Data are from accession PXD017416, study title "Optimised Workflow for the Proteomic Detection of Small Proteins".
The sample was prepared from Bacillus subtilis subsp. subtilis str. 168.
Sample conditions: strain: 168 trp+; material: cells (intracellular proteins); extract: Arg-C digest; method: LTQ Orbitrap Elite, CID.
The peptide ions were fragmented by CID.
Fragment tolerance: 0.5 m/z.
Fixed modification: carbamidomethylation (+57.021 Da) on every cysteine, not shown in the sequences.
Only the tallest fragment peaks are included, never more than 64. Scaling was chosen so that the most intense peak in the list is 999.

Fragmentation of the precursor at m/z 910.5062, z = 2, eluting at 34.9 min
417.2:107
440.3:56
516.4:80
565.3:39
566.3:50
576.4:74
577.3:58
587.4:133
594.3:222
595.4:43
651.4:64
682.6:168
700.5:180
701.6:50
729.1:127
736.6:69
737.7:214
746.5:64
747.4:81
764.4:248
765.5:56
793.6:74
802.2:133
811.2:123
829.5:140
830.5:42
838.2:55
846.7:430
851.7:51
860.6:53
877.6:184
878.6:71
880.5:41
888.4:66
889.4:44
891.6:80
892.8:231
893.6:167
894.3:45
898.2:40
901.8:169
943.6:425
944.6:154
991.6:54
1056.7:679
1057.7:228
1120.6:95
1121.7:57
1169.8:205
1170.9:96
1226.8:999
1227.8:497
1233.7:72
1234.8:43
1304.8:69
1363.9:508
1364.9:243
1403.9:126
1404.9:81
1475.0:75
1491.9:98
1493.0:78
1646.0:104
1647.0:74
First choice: KAEQHGIINELAVLER, 0.99
Chemical formula: C79H134N24O25; Theoretical neutral mass: 1818.9952 Da; Mass error: +1.5 ppm; Matched intensity: 85%; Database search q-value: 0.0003; Organism: Bacillus subtilis; Precursor neutral mass: 1818.998 Da; Stretches of unproven order: L14-E15
Annotation: {"417.2": "y3", "440.3": "b4-NH3", "516.4": "y4", "566.3": "a5", "576.4": "b5-H2O", "587.4": "y5", "594.3": "b5", "595.4": "b5 isotope", "651.4": "b6", "682.6": "y12++", "700.5": "y6", "701.6": "y6 isotope", "736.6": "a7", "747.4": "b7-NH3", "764.4": "b7", "765.5": "b7 isotope", "802.2": "y14-H2O++", "811.2": "y14++", "829.5": "y7", "830.5": "y7 isotope", "846.7": "y15++", "860.6": "b8-NH3", "877.6": "b8", "878.6": "b8 isotope", "901.8": "parent-H2O++", "943.6": "y8", "944.6": "y8 isotope", "991.6": "b9", "1056.7": "y9", "1057.7": "y9 isotope", "1120.6": "b10", "1121.7": "b10 isotope", "1169.8": "y10", "1170.9": "y10 isotope", "1226.8": "y11", "1227.8": "y11 isotope", "1233.7": "b11", "1234.8": "b11 isotope", "1304.8": "b12", "1363.9": "y12", "1364.9": "y12 isotope", "1403.9": "b13", "1404.9": "b13 isotope", "1475.0": "y13-NH3", "1491.9": "y13", "1493.0": "y13 isotope", "1646.0": "b15", "1647.0": "b15 isotope"}